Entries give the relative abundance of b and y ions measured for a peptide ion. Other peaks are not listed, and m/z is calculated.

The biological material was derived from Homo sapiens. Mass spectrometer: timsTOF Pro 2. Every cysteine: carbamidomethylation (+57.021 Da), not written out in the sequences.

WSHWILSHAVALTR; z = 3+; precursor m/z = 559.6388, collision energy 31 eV
• 384.230   28 y7^2
• 411.178   31 b3
• 460.288   17 y4
• 484.288   32 y9^2
• 540.830   55 y10^2
• 559.356   67 y5
• 559.780   31 b9^2
• 597.257   29 b4
• 630.393   100 y6
• 633.870   29 y11^2
• 644.833   43 b11^2
• 702.399   22 y12^2
• 710.341   30 b5
• 745.915   23 y13^2
• 767.452   41 y7
• 823.425   19 b6
• 854.484   34 y8
• 910.457   6 b7
• 967.568   53 y9
• 1080.652   14 y10
• 1266.732   27 y11

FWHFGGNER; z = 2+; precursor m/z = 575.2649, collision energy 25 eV
• 334.155   59 b2
• 471.214   65 b3
• 475.226   19 y4
• 532.247   52 y5
• 618.282   34 b4
• 675.304   67 b5
• 679.316   100 y6
• 732.325   48 b6
• 816.375   41 y7

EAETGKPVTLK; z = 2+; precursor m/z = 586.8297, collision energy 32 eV
• 330.130   89 b3
• 361.245   70 y3
• 557.366   56 y5
• 685.461   64 y6
• 742.482   88 y7
• 812.415   36 b8
• 843.530   29 y8
• 913.463   94 b9
• 972.572   66 y9
• 1026.547   100 b10

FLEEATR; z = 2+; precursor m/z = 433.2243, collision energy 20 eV
• 261.160   30 b2
• 276.167   8 y2
• 347.204   23 y3
• 390.202   25 b3
• 476.246   44 y4
• 519.245   7 b4
• 590.282   6 b5
• 605.289   100 y5
• 718.373   30 y6

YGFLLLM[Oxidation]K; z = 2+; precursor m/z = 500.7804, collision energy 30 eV
• 221.092   100 b2
• 294.148   98 y2
• 407.232   63 y3
• 520.316   75 y4
• 633.400   84 y5
• 780.469   60 y6
• 837.490   63 y7

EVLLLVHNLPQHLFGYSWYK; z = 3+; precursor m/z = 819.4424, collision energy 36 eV
• 310.176   86 y2
• 667.439   54 b6
• 753.943   70 b13^2
• 826.915   29 y13^2
• 827.477   59 b14^2
• 855.988   45 b15^2
• 895.444   71 y14^2
• 944.978   61 y15^2
• 950.441   52 y7
• 1001.520   100 y16^2
• 1058.062   81 y17^2
• 1063.525   41 y8
• 1114.604   50 y18^2
• 1200.584   53 y9

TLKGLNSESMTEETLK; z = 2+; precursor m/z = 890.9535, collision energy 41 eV
• 260.197   56 y2
• 343.234   44 b3
• 361.245   49 y3
• 400.255   97 b4
• 490.287   100 y4
• 513.340   72 b5
• 619.330   49 y5
• 627.382   38 b6
• 843.457   54 b8
• 851.418   76 y7
• 938.450   25 y8
• 1067.493   46 y9
• 1268.568   46 y11
• 1291.620   46 b12
• 1438.673   51 y13
• 1521.710   39 b14

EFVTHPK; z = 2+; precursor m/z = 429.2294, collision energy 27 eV
• 244.166   64 y2
• 381.224   34 y3
• 482.272   90 y4
• 581.341   100 y5
• 728.409   26 y6

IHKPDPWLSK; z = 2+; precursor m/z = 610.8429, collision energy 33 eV
• 251.150   99 b2
• 347.229   82 y3
• 379.245   67 b3
• 591.325   71 b5
• 630.361   67 y5
• 745.388   7 y6
• 842.441   100 y7
• 970.536   40 y8

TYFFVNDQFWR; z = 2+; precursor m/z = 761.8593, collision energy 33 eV
• 265.118   48 b2
• 361.198   54 y2
• 412.187   87 b3
• 508.267   47 y3
• 559.255   53 b4
• 636.325   65 y4
• 658.324   48 b5
• 751.352   75 y5
• 772.366   6 b6
• 865.395   100 y6
• 887.393   45 b7
• 964.464   90 y7
• 1111.532   85 y8
• 1258.600   42 y9

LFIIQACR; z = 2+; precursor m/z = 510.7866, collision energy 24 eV
• 261.160   32 b2
• 335.150   18 y2
• 374.244   25 b3
• 406.187   28 y3
• 487.328   20 b4
• 534.245   22 y4
• 647.329   100 y5
• 760.413   72 y6
• 907.482   9 y7

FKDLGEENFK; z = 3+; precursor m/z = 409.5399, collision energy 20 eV
• 281.155   71 b5^2
• 345.676   71 b6^2
• 391.198   72 b3
• 408.224   60 y3
• 410.198   67 b7^2
• 467.219   82 b8^2
• 504.282   48 b4
• 537.267   100 y4
• 540.272   88 y9^2
• 561.303   64 b5
• 666.309   74 y5
• 690.346   41 b6
• 723.331   37 y6
• 951.442   44 y8